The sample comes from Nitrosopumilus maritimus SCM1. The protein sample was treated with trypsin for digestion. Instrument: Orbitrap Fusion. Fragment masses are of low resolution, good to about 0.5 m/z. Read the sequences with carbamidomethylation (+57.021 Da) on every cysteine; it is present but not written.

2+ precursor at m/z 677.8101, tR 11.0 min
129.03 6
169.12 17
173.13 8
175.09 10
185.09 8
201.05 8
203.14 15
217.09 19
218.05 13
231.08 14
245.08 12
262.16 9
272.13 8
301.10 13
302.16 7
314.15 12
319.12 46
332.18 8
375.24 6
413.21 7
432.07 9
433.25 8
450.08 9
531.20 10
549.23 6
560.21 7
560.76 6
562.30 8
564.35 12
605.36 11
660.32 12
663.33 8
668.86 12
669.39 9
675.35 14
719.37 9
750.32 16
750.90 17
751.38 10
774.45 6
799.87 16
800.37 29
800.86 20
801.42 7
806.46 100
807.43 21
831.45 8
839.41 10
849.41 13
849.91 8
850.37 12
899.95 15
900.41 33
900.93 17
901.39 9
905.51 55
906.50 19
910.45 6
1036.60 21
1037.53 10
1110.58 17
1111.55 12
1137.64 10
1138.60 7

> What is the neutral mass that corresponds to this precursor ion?
1353.606 Da [(m/z − 1.00728) × 2].

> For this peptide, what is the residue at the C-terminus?
Residue: arginine (R).

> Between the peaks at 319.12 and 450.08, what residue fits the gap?
Measured gap 130.96 versus residue mass 131.04: a match to methionine (M).

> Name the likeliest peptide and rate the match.
CGTMVSNTELSR
Match probability: 99%

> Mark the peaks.
175.09 → y1
218.05 → b2
262.16 → y2
301.10 → b3-H2O
319.12 → b3
375.24 → y3
450.08 → b4
531.20 → b5-H2O
549.23 → b5
560.21 → y10-H2O²⁺
605.36 → y5
668.86 → precursor-H2O²⁺
719.37 → y6
750.32 → b7
806.46 → y7
807.43 → y7 M+1
905.51 → y8
906.50 → y8 M+1
1036.60 → y9
1037.53 → y9 M+1
1137.64 → y10
1138.60 → y10 M+1

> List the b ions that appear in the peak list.
b2, b3, b4, b5 and b7.

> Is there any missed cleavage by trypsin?
Zero missed sites.